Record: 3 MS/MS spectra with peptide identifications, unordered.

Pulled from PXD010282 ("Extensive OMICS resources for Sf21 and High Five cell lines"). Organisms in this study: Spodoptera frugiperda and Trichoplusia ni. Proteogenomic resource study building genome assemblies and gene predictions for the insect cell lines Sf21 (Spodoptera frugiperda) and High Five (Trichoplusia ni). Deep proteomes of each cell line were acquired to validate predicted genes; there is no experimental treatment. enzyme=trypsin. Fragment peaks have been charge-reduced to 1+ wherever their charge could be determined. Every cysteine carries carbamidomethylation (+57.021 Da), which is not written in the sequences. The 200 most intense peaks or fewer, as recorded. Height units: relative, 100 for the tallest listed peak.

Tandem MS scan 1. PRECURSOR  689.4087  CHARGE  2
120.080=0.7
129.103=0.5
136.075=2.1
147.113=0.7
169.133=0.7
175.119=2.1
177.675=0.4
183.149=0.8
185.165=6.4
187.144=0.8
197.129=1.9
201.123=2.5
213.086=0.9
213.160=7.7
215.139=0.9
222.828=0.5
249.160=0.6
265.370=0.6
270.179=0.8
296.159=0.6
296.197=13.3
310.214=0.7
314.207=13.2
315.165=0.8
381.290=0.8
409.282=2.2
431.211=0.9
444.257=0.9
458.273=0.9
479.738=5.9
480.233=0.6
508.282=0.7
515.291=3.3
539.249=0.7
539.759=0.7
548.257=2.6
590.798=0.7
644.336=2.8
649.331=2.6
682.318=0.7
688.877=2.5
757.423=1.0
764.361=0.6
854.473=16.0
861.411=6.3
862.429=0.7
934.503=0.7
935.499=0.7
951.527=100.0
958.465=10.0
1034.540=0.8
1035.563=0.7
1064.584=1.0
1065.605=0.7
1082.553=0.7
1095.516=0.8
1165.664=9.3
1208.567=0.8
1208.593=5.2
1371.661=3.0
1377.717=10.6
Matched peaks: y1+ = 175.119 | a2+ = 185.165 | int IT-CO = 187.144 | int IT-H2O = 197.129 | b2+ = 213.160 | int IT = 215.139 | b3-H2O+ = 296.197 | b3+ = 314.207 | b4-H2O+ = 409.282 | y4+ = 444.257 | y5+ = 515.291 | y6+ = 644.336 | y7+ = 757.423 | y8+ = 854.473 | y9-NH3+ = 934.503 | y9-NH3+ isotope = 935.499 | y9+ = 951.527 | y11+ = 1165.664
Matches:
- VITLPPIEAPATR (99%)

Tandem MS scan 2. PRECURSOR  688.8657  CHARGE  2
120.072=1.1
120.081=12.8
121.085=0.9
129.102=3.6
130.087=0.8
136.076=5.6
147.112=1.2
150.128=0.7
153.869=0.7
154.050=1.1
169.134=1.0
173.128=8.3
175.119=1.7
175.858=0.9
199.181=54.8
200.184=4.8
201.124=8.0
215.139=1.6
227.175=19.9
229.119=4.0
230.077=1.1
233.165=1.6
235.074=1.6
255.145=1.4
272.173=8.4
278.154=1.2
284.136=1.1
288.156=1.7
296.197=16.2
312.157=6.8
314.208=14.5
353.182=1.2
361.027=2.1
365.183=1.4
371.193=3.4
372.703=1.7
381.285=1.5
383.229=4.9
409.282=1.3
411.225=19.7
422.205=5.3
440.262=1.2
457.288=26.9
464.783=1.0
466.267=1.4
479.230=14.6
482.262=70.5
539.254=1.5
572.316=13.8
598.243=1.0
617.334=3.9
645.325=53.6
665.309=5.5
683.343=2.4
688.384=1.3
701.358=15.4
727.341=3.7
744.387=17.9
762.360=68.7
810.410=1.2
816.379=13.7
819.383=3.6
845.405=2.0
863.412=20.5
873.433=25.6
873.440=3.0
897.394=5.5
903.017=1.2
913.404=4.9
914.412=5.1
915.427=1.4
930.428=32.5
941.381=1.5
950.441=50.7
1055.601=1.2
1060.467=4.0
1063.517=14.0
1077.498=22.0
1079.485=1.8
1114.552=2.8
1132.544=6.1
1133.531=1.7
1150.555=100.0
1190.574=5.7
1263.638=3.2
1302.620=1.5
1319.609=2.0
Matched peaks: y1-H2O+ = 129.102 | y1-NH3+ = 130.087 | y1+ = 147.112 | int IS-CO = 173.128 | a2+ = 199.181 | a2+ isotope = 200.184 | int IS = 201.124 | b2+ = 227.175 | y2+ = 278.154 | int SLS = 288.156 | b3-H2O+ = 296.197 | b3+ = 314.208 | y3+ = 365.183 | b4-H2O+ = 409.282 | y4+ = 422.205 | y5+ = 479.230 | y6+ = 665.309 | y7+ = 762.360 | y8-H2O+ = 845.405 | y8+ = 863.412 | y9+ = 950.441 | y10+ = 1063.517 | y11-H2O+ = 1132.544 | y11-NH3+ = 1133.531 | y11+ = 1150.555 | y12+ = 1263.638
Matches:
- LISLSTPWGGSMK (99%)

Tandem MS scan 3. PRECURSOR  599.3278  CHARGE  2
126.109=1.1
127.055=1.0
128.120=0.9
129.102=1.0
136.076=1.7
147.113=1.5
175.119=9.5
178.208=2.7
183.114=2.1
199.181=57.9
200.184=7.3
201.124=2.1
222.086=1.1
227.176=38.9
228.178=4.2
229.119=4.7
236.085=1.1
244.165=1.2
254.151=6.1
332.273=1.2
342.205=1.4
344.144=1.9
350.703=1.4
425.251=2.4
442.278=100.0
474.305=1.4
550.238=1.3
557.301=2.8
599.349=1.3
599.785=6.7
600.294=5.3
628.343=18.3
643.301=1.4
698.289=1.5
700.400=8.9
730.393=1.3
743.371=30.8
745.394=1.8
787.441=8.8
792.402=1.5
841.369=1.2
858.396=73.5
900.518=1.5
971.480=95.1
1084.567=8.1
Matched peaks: y1+ = 175.119 | a2+ = 199.181 | a2+ isotope = 200.184 | int LD-CO = 201.124 | b2+ = 227.176 | b2+ isotope = 228.178 | int LD = 229.119 | int LLD = 342.205 | int LDD = 344.144 | y4-NH3+ = 425.251 | y4+ = 442.278 | y5+ = 557.301 | y6+ = 628.343 | y7+ = 743.371 | y8-NH3+ = 841.369 | y8+ = 858.396 | y9+ = 971.480 | y10+ = 1084.567
Matches:
- LLLDDADPAVR (99%)